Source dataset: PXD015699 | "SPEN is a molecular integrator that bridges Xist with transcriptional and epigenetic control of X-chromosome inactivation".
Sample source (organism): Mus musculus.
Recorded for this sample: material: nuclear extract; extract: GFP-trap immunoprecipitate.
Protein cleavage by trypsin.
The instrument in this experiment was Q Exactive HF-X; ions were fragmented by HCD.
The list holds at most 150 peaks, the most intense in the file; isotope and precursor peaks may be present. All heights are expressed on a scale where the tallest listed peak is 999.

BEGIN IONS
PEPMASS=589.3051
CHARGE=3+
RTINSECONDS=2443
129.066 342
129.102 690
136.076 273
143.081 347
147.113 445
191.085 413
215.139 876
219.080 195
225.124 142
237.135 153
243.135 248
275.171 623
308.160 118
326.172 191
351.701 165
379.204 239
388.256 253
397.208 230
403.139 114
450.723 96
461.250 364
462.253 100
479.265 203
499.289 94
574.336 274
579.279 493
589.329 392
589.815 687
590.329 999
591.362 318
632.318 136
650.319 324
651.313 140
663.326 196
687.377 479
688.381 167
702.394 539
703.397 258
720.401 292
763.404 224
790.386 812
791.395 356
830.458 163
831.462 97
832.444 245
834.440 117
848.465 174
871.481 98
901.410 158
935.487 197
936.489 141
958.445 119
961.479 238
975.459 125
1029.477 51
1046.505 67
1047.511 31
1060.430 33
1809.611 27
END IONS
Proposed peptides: {"EIVHIQAGQCGNQIGAK": "50%", "EIVHLQAGQCGNQIGAK": "50%"}
Mass alone cannot separate the I and L versions.
Measured neutral mass: 1764.893 Da
Fragment matches, taking the likeliest candidate:
* 147.113 = y1
* 275.171 = y3
* 388.256 = y4
* 687.377 = y7
* 790.386 = y8
* 975.459 = y10
* 1046.505 = y11
* 243.135 = b2
* 479.265 = b4
* 720.401 = b6
* 848.465 = b8
* 129.102 = y1-H2O
* 499.289 = y5-NH3
* 901.410 = y9-NH3
* 958.445 = y10-NH3
* 1029.477 = y11-NH3
* 579.279 = y12-NH3²⁺
* 225.124 = b2-H2O
* 461.250 = b4-H2O
* 574.336 = b5-H2O
* 702.394 = b6-H2O
* 351.701 = b6-H2O²⁺
* 830.458 = b8-H2O
* 215.139 = a2
* 129.066 = internal-AG
* 237.135 = internal-VH
* 403.139 = internal-QCGN
* 462.253 = b4-H2O 13C
* 688.381 = y7 13C
* 703.397 = b6-H2O 13C
* 791.395 = y8 13C
* 831.462 = b8-H2O 13C
* 1047.511 = y11 13C